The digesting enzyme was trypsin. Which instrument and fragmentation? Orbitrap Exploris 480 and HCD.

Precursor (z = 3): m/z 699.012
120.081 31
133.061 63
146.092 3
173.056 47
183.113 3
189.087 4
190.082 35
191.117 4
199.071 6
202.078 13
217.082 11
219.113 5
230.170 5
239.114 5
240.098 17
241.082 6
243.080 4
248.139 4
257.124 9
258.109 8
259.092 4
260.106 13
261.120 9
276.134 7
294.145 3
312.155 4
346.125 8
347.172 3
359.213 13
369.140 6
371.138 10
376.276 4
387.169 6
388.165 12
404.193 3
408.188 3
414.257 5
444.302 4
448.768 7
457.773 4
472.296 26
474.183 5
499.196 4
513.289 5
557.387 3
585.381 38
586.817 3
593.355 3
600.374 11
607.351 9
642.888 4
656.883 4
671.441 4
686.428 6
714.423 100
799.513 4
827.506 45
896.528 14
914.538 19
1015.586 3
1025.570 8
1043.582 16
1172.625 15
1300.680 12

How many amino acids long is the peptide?
16 amino acid residues.

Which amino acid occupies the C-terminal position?
Asparagine [N].

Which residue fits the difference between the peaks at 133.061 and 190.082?
The residue matching the gap of 57.021 is glycine (G), residue mass 57.021.

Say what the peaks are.
133.061 [y1 +N]; 190.082 [y2 +G]; 261.120 [y3 +A]; 408.188 [y4 +F]; 359.213 [b1 +(tmt)-E]; 472.296 [b2 +I]; 585.381 [b3 +I]; 714.423 [b4 +E]; 827.506 [b5 +I]; 914.538 [b6 +S]; 1043.582 [b7 +E]; 1172.625 [b8 +E]; 1300.680 [b9 +Q]; 173.056 [y2-NH3]; 896.528 [b6-H2O]; 1025.570 [b7-H2O]; 444.302 [a2]; 557.387 [a3]; 686.428 [a4]; 799.513 [a5]; 1015.586 [a7]; 189.087 [SE-CO internal]; 191.117 [FA-CO internal]; 199.071 [SE-H2O internal]; 217.082 [SE internal]; 219.113 [FA internal]; 240.098 [EQ-H2O internal]; 241.082 [EE-H2O internal]; 248.139 [QF-CO internal]; 257.124 [QQ internal]; 258.109 [EQ internal]; 259.092 [EE internal]; 260.106 [QM internal]; 276.134 [QF internal]; 346.125 [SEE internal]; 347.172 [QFA internal]; 388.165 [QMQ internal]; 404.193 [QQF internal]; 474.183 [SEEQ internal]; 120.081 [imm F]; 230.170 [cleaved tag]

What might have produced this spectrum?
  (tmt)-EIIEISEEQMQQFAGN | confident, 99%

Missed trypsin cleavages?
The peptide contains none.

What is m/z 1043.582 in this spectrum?
The peak at m/z 1043.582 comes from b7, that is, the first 7 residues (EIIEISE), charge 1+.

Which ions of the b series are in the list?
b1, b2, b3, b4, b5, b6, b7, b8 and b9.